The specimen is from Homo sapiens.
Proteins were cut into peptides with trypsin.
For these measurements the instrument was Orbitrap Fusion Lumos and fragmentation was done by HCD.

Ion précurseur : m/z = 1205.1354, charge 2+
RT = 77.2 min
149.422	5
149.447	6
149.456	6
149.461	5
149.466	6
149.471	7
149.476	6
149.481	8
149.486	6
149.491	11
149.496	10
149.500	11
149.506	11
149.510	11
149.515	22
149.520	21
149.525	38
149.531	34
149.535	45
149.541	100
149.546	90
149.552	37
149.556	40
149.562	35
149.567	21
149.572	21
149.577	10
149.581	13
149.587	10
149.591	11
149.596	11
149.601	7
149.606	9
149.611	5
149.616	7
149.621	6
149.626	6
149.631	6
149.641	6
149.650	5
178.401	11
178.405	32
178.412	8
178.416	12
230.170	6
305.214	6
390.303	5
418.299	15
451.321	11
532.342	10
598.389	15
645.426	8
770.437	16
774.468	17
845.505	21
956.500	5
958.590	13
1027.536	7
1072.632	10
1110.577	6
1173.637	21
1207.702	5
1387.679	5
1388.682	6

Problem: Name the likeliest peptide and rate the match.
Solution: [+304.2071]-LNLEAINYM[+15.9949]AADGDFK[+304.2071]
Assignment confidence: almost certain
Alternatives: none in contention

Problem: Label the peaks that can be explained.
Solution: 451.321 -> y1 +K[+304.2071], 598.389 -> y2 +F, 770.437 -> y4 +GD, 956.500 -> y6 +AD, 1027.536 -> y7 +A, 418.299 -> b1 +[+304.2071]-L, 532.342 -> b2 +N, 645.426 -> b3 +L, 774.468 -> b4 +E, 845.505 -> b5 +A, 958.590 -> b6 +I, 1072.632 -> b7 +N, 1110.577 -> y8-CH4SO, 1387.679 -> y10-CH4SO, 390.303 -> a1, 305.214 -> cleaved tag, 1388.682 -> y10-CH4SO isotope

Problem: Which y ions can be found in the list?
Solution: y1, y2, y4, y6 and y7.

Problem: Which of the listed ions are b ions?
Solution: b1, b2, b3, b4, b5, b6 and b7.